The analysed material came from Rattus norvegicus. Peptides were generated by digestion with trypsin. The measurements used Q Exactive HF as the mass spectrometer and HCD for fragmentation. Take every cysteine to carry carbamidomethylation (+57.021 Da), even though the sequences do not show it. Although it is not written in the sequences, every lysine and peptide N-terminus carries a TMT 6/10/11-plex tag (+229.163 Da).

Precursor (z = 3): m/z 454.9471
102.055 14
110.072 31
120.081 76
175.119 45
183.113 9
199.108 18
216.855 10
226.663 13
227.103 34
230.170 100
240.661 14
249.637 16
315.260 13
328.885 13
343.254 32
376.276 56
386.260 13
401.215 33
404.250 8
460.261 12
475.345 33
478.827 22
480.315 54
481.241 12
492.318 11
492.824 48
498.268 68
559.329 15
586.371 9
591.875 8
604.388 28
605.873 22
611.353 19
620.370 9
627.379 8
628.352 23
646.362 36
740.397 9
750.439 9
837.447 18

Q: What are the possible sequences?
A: ETVSIEVK
Estimated confidence: 0.99
Runners-up: none in contention

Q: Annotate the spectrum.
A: 102.055 [Imm-E] | 230.170 [cleaved tag] | 376.276 [y1] | 460.261 [b2] | 475.345 [y2] | 559.329 [b3] | 586.371 [y3-H2O] | 604.388 [y3] | 628.352 [b4-H2O] | 646.362 [b4]